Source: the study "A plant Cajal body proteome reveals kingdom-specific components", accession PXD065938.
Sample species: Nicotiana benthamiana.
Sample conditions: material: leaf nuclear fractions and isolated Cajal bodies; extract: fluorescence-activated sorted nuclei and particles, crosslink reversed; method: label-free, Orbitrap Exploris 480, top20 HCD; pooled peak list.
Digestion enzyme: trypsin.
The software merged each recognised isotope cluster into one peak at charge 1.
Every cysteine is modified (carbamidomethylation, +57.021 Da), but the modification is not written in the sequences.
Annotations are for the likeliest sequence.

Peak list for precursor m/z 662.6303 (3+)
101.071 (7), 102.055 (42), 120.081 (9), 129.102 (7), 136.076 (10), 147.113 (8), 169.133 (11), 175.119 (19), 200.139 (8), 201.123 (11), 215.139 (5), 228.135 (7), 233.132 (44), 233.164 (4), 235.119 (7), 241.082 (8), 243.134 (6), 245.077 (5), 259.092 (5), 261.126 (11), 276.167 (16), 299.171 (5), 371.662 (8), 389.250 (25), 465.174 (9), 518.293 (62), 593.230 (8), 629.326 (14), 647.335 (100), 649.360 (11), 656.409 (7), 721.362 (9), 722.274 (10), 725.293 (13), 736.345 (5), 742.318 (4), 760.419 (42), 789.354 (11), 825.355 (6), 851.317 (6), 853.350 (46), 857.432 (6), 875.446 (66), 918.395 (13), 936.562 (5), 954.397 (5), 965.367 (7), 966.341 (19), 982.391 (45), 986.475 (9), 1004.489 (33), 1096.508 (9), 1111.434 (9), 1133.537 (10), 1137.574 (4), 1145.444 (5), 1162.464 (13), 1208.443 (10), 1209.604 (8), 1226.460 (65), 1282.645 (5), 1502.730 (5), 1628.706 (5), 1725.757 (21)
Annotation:
ion	m/z
y_5	647.34
y_7	875.45
b_10	1226.46
y_4	518.29
b_7	853.35
b_8	982.39
a_2	233.13
y_6	760.42
imm. E	102.06
y_8	1004.49
y_3	389.25
y_14	1725.76
y_1	175.12
y_2	276.17
y_5-H2O	629.33
b_6	725.29
b_10-CH4SO	1162.46
b_8-CH4SO	918.40
b_2	261.13
b_7-CH4SO	789.35
b_10-H2O	1208.44
internal PHDDQE	722.27
y_9	1133.54
b_9	1111.43
internal PHDD	465.17
y_8-H2O	986.48
internal PHDDQ	593.23
internal EE-H2O	241.08
b_8-NH3	965.37
imm. Q	101.07
internal PH	235.12
a_7	825.36
internal LE	243.13
y_7-H2O	857.43
internal LT	215.14
internal EE	259.09
internal ED	245.08
y_13	1628.71
a_8	954.40
Hits:
* M[Oxidation]LPHDDQEEDLEELTR: almost certain
Mods: oxidation on M1
Theoretical neutral mass: 1984.8684 Da
Explained intensity: 82%
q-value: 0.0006
Neutral mass: 1984.869 Da
Order not shown by the fragments: M1-L2, H4-D6